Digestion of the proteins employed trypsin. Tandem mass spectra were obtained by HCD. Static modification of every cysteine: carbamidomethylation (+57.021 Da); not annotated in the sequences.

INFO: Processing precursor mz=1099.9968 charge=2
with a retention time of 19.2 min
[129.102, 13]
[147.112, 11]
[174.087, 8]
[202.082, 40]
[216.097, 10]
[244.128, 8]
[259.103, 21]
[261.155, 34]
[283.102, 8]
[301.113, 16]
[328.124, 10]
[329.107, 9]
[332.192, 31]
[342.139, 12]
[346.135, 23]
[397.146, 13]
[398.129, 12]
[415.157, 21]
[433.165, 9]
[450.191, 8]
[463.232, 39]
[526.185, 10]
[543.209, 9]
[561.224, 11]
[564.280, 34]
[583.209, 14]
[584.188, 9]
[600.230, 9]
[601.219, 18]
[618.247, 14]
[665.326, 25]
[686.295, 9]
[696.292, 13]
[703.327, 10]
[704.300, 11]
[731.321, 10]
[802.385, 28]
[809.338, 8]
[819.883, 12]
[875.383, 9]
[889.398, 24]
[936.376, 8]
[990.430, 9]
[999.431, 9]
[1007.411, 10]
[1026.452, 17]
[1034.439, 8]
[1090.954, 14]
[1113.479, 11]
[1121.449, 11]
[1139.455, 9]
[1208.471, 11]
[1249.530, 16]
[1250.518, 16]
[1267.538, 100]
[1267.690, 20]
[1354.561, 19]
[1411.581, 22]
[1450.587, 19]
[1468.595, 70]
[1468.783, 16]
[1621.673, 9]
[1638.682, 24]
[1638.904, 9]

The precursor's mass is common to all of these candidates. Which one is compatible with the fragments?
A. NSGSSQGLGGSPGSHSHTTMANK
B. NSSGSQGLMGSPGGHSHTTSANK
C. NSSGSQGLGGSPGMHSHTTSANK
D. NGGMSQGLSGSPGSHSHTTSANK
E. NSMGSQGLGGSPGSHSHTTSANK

NSGSSQGLGGSPGSHSHTTMANK (A). The b and y ions that match come to 14 for A, 11 for B, 11 for C, 5 for D and 6 for E.

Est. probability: 99%
What each peak is: 147.112 y1+, 261.155 y2+, 332.192 y3+, 463.232 y4+, 564.280 y5+, 665.326 y6+, 802.385 y7+, 819.883 y17++, 202.082 b2+, 259.103 b3+, 346.135 b4+, 433.165 b5+, 561.224 b6+, 618.247 b7+, 129.102 y1-H2O+, 244.128 y2-NH3+, 328.124 b4-H2O+, 329.107 b4-NH3+, 415.157 b5-H2O+, 543.209 b6-H2O+, 600.230 b7-H2O+, 601.219 b7-NH3+, 174.087 a2+, 216.097 SQ internal